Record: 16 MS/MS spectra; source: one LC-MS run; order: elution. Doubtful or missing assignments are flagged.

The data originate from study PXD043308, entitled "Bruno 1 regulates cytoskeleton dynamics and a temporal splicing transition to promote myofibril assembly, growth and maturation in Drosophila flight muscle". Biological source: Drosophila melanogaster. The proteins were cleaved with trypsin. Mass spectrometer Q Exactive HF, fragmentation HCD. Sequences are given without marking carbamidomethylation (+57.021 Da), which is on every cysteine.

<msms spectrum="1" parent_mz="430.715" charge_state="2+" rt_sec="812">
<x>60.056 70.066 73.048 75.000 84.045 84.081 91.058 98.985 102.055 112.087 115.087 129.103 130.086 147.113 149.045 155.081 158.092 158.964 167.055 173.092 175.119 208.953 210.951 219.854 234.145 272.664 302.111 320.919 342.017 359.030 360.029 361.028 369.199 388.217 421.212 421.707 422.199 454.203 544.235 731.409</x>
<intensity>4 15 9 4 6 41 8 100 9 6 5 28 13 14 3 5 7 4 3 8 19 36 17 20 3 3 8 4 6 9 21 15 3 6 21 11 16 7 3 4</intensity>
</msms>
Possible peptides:
* REEEAAR [tentative]
* EADRPGSK selected as M+1 [doubtful]
More than one sequence is compatible with the scan.
Fragment ions, assuming the first: 175.119 -> y1, 544.235 -> b4, 158.092 -> y1-NH3, 421.707 -> parent-H2O 2+, 422.199 -> parent-NH3 2+, 84.045 -> E-H2O immonium, 102.055 -> E immonium, 112.087 -> R-NH3 immonium

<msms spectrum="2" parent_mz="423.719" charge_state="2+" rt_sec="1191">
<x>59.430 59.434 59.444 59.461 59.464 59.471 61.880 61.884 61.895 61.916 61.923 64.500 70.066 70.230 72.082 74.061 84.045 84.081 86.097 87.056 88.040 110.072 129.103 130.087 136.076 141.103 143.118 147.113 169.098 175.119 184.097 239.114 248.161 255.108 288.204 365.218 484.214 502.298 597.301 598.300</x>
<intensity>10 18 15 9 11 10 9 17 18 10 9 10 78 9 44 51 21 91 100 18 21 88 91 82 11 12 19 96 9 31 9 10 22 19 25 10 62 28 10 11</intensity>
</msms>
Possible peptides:
* NTEVVER [tentative]
Fragment ions: 175.119 -> y1, 502.298 -> y4, 87.056 -> a1, 72.082 -> V immonium, 74.061 -> T immonium, 84.045 -> E-H2O immonium

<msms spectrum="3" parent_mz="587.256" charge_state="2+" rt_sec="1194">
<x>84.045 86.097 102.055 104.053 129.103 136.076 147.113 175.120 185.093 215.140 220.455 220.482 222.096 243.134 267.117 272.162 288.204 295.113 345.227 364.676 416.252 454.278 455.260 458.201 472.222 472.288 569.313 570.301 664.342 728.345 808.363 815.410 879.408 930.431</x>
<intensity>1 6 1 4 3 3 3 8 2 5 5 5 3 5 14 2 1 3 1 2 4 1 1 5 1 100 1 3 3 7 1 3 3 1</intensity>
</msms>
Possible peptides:
* MYANAM[Oxidation]NSQK [fairly confident]
Fragment ions: 147.113 -> y1, 808.363 -> y7, 879.408 -> y8, 295.113 -> b2, 129.103 -> y1-H2O, 267.117 -> a2, 84.045 -> Q-NH3 immonium, 104.053 -> M immonium, 136.076 -> Y immonium

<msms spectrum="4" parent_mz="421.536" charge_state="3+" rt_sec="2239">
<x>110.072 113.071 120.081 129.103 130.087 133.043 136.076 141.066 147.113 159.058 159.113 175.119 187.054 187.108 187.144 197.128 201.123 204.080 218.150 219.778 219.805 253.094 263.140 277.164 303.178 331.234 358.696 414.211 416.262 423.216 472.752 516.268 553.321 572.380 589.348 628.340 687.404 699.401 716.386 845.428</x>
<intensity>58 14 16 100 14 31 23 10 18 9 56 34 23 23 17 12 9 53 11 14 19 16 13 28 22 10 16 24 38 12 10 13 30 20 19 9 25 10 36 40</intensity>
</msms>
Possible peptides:
* CASVEYHLQR [confident]
Fragment ions: 175.119 -> y1, 303.178 -> y2, 416.262 -> y3, 553.321 -> y4, 277.164 -> y4 2+, 716.386 -> y5, 358.696 -> y5 2+, 845.428 -> y6, 423.216 -> y6 2+, 472.752 -> y7 2+, 516.268 -> y8 2+, 414.211 -> y6-H2O 2+, 133.043 -> a1, 204.080 -> a2, 159.113 -> int(SV-CO), 187.108 -> int(SV), 110.072 -> H immonium, 136.076 -> Y immonium

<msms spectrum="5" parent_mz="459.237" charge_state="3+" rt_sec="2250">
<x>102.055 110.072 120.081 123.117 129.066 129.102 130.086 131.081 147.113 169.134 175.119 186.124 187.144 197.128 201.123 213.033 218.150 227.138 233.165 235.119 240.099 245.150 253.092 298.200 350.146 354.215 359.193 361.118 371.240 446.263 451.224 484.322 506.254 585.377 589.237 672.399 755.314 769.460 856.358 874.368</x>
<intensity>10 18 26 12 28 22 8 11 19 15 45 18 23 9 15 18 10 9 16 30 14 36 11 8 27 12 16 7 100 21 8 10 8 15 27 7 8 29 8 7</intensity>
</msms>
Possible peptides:
* EQPHDPSTLPVR [confident]
Fragment ions: 175.119 -> y1, 371.240 -> y3, 186.124 -> y3 2+, 484.322 -> y4, 585.377 -> y5, 672.399 -> y6, 769.460 -> y7, 354.215 -> y3-NH3, 240.099 -> b2-H2O, 589.237 -> b5-H2O, 874.368 -> b8-H2O, 102.055 -> a1, 169.134 -> int(PV-CO), 197.128 -> int(PV), 235.119 -> int(PH), 253.092 -> int(HD), 350.146 -> int(PHD), 110.072 -> H immonium

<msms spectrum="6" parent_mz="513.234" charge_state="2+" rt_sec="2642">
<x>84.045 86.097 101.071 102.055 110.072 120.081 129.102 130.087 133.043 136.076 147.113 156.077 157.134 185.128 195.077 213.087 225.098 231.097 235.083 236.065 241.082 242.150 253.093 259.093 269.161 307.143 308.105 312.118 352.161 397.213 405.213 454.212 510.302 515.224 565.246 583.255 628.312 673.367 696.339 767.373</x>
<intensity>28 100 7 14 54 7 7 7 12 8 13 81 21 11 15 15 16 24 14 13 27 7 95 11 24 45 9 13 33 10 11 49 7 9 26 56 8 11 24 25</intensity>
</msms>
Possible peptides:
* EEALEFCK [confident]
Fragment ions: 147.113 -> y1, 307.143 -> y2, 454.212 -> y3, 583.255 -> y4, 696.339 -> y5, 767.373 -> y6, 259.093 -> b2, 129.102 -> y1-H2O, 130.087 -> y1-NH3, 565.246 -> y4-H2O, 241.082 -> b2-H2O, 312.118 -> b3-H2O, 102.055 -> a1, 231.097 -> a2, 157.134 -> int(AL-CO), 185.128 -> int(AL), 308.105 -> int(FC), 84.045 -> E-H2O immonium, 86.097 -> L/I immonium, 120.081 -> F immonium, 133.043 -> C(cam) immonium

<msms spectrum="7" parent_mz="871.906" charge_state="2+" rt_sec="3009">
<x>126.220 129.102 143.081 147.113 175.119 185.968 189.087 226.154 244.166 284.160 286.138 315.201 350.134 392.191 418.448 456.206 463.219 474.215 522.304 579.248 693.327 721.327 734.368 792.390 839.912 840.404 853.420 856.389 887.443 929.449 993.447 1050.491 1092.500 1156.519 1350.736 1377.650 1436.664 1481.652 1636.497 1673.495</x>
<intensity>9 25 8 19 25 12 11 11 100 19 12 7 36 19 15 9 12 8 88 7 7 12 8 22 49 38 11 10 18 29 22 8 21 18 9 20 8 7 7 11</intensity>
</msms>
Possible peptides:
* STLGDLYHYM[Oxidation]GSSAPK [confident]
Fragment ions: 147.113 -> y1, 244.166 -> y2, 315.201 -> y3, 693.327 -> y7, 856.389 -> y8, 993.447 -> y9, 1156.519 -> y10, 721.327 -> y13 2+, 189.087 -> b2, 474.215 -> b5, 1050.491 -> b9, 129.102 -> y1-H2O, 226.154 -> y2-H2O, 792.390 -> y8-CH4SO, 929.449 -> y9-CH4SO, 1377.650 -> y13-CH4SO, 284.160 -> b3-H2O, 456.206 -> b5-H2O, 1481.652 -> b14-H2O, 839.912 -> parent-CH4SO 2+, 286.138 -> int(LGD)

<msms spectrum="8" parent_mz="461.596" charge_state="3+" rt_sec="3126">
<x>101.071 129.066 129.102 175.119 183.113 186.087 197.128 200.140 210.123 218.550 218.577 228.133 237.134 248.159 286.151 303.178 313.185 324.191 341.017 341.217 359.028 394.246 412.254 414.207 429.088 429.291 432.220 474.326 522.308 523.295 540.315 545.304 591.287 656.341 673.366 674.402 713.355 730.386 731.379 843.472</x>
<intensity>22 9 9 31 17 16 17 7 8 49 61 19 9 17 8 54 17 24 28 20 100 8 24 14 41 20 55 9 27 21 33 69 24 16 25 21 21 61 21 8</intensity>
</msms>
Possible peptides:
* QVLAQIGQIEQR [confident]
Fragment ions: 175.119 -> y1, 303.178 -> y2, 432.220 -> y3, 545.304 -> y4, 673.366 -> y5, 730.386 -> y6, 843.472 -> y7, 228.133 -> b2, 341.217 -> b3, 412.254 -> b4, 540.315 -> b5, 286.151 -> y2-NH3, 414.207 -> y3-H2O, 656.341 -> y5-NH3, 713.355 -> y6-NH3, 210.123 -> b2-H2O, 324.191 -> b3-NH3, 394.246 -> b4-H2O, 522.308 -> b5-H2O, 523.295 -> b5-NH3, 101.071 -> a1, 200.140 -> a2, 186.087 -> int(GQ), 313.185 -> int(LAQ)

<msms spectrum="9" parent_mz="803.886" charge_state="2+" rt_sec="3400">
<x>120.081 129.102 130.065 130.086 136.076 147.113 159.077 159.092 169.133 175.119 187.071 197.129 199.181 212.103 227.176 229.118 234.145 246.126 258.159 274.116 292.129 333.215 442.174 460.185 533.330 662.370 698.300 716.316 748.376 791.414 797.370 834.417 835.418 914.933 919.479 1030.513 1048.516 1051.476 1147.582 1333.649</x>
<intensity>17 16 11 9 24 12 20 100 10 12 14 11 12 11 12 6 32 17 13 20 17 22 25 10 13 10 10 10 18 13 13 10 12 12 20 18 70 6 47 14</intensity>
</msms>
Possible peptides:
* DASWVEQEETVVSK [confident]
Fragment ions: 147.113 -> y1, 234.145 -> y2, 333.215 -> y3, 533.330 -> y5, 662.370 -> y6, 791.414 -> y7, 919.479 -> y8, 1048.516 -> y9, 1147.582 -> y10, 1333.649 -> y11, 187.071 -> b2, 460.185 -> b4, 129.102 -> y1-H2O, 130.086 -> y1-NH3, 1030.513 -> y9-H2O, 442.174 -> b4-H2O, 159.077 -> a2, 229.118 -> int(VE), 246.126 -> int(SW-CO), 274.116 -> int(SW), 159.092 -> W immonium

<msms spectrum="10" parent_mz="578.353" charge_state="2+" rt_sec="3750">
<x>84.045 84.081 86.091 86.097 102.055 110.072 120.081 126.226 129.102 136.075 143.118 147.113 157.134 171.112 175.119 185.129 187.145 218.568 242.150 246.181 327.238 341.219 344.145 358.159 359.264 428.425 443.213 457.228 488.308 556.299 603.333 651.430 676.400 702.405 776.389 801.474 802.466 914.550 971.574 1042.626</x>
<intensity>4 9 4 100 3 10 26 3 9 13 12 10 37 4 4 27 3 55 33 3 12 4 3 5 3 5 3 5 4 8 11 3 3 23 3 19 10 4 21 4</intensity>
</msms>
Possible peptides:
* LAGLVVDELVK [confident]
Fragment ions: 147.113 -> y1, 246.181 -> y2, 359.264 -> y3, 488.308 -> y4, 603.333 -> y5, 702.405 -> y6, 801.474 -> y7, 914.550 -> y8, 971.574 -> y9, 1042.626 -> y10, 185.129 -> b2, 242.150 -> b3, 129.102 -> y1-H2O, 157.134 -> a2, 143.118 -> int(GL-CO), 171.112 -> int(GL), 341.219 -> int(AGLV), 344.145 -> int(VDE), 358.159 -> int(DEL), 443.213 -> int(VVDE), 457.228 -> int(VDEL), 84.045 -> E-H2O immonium, 84.081 -> K-NH3 immonium, 86.097 -> L/I immonium, 102.055 -> E immonium

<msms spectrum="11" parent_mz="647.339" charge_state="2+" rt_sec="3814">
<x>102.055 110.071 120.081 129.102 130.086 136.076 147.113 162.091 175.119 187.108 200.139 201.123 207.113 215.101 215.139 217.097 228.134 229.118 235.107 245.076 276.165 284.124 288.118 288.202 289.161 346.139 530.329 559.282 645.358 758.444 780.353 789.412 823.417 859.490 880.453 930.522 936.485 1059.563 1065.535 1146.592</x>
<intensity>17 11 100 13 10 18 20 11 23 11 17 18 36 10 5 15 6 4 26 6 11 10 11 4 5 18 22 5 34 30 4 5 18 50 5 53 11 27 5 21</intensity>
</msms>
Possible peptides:
* FSEATLDEIIR [confident]
Fragment ions: 175.119 -> y1, 288.202 -> y2, 530.329 -> y4, 645.358 -> y5, 758.444 -> y6, 859.490 -> y7, 930.522 -> y8, 1059.563 -> y9, 1146.592 -> y10, 235.107 -> b2, 217.097 -> b2-H2O, 346.139 -> b3-H2O, 207.113 -> a2, 201.123 -> int(LD-CO), 215.139 -> int(TL), 229.118 -> int(LD), 245.076 -> int(DE), 288.118 -> int(SEA), 102.055 -> E immonium, 120.081 -> F immonium

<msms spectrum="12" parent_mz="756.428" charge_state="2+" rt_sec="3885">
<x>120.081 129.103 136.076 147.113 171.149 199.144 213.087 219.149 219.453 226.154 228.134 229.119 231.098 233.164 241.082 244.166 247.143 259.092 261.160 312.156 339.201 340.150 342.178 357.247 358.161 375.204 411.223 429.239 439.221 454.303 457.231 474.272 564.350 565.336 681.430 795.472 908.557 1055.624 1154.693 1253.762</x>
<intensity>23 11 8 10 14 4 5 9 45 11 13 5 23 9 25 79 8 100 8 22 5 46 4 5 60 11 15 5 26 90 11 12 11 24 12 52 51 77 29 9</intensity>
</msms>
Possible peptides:
* EEVVFLNVQPLPK [confident]
Fragment ions: 147.113 -> y1, 244.166 -> y2, 357.247 -> y3, 454.303 -> y4, 681.430 -> y6, 795.472 -> y7, 908.557 -> y8, 1055.624 -> y9, 1154.693 -> y10, 1253.762 -> y11, 259.092 -> b2, 358.161 -> b3, 457.231 -> b4, 129.103 -> y1-H2O, 226.154 -> y2-H2O, 565.336 -> y5-NH3, 241.082 -> b2-H2O, 340.150 -> b3-H2O, 439.221 -> b4-H2O, 231.098 -> a2, 171.149 -> int(VV-CO), 199.144 -> int(VV), 219.149 -> int(VF-CO), 228.134 -> int(LN), 229.119 -> int(EV), 233.164 -> int(FL-CO), 247.143 -> int(VF), 261.160 -> int(FL), 339.201 -> int(QPL), 342.178 -> int(NVQ), 375.204 -> int(FLN), 474.272 -> int(VFLN), 120.081 -> F immonium

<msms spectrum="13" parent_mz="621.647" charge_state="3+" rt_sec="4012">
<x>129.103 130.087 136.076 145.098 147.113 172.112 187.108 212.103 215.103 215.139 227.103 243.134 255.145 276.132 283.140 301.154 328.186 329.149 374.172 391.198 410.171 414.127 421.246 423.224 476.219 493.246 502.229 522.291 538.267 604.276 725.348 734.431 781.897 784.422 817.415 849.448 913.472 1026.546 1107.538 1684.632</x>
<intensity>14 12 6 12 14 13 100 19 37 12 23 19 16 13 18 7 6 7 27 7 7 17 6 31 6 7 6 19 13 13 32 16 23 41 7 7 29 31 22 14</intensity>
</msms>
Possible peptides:
* AGTAIDNIEEDFRNGLK [fairly confident]
Fragment ions: 147.113 -> y1, 734.431 -> y6, 849.448 -> y7, 1107.538 -> y9, 725.348 -> y12 2+, 781.897 -> y13 2+, 817.415 -> y14 2+, 301.154 -> b4, 129.103 -> y1-H2O, 130.087 -> y1-NH3, 212.103 -> b3-H2O, 283.140 -> b4-H2O

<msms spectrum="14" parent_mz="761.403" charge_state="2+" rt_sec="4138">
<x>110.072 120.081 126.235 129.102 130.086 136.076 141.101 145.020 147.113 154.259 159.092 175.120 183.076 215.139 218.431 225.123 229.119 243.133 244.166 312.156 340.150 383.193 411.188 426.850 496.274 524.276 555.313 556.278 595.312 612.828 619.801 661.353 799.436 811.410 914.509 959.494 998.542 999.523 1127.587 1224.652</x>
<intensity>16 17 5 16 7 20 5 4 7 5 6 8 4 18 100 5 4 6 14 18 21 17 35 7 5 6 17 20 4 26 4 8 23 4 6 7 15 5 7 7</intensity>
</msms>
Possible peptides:
* [Gln->pyro-Glu]-QLDAIAQPFPVDPK [confident]
Fragment ions: 147.113 -> y1, 244.166 -> y2, 555.313 -> y5, 799.436 -> y7, 998.542 -> y9, 225.123 -> b2, 340.150 -> b3, 411.188 -> b4, 524.276 -> b5, 595.312 -> b6, 129.102 -> y1-H2O, 130.086 -> y1-NH3, 312.156 -> a3, 383.193 -> a4, 556.278 -> int(PFPVD), 120.081 -> F immonium

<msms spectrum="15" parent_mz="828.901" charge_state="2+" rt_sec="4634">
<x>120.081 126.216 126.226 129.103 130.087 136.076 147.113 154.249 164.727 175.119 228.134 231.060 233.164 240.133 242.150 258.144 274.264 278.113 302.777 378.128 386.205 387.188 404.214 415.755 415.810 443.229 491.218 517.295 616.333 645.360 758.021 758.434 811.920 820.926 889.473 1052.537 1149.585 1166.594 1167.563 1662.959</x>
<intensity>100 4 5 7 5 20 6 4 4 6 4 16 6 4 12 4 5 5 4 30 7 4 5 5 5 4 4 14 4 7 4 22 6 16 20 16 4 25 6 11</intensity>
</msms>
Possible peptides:
* DDFLNYMLQLQEK [confident]
Fragment ions: 147.113 -> y1, 404.214 -> y3, 517.295 -> y4, 645.360 -> y5, 758.434 -> y6, 889.473 -> y7, 1052.537 -> y8, 1166.594 -> y9, 231.060 -> b2, 378.128 -> b3, 491.218 -> b4, 129.103 -> y1-H2O, 130.087 -> y1-NH3, 258.144 -> y2-H2O, 386.205 -> y3-H2O, 387.188 -> y3-NH3, 228.134 -> int(LN), 242.150 -> int(LQ), 278.113 -> int(NY), 120.081 -> F immonium, 136.076 -> Y immonium

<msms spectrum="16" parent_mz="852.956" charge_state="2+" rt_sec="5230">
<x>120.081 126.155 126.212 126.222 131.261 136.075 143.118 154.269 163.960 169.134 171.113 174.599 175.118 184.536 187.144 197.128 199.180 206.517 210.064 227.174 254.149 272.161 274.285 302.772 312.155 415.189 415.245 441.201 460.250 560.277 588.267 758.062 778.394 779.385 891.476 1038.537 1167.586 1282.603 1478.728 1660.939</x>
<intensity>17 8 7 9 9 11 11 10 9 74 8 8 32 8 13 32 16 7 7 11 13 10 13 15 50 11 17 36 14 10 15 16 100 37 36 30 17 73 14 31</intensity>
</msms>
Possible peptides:
* LIPVDEFLPLMFDR [confident]
Fragment ions: 175.118 -> y1, 778.394 -> y6, 891.476 -> y7, 1038.537 -> y8, 1167.586 -> y9, 1282.603 -> y10, 1478.728 -> y12, 227.174 -> b2, 199.180 -> a2, 312.155 -> int(PVD), 588.267 -> int(PVDEF), 120.081 -> F immonium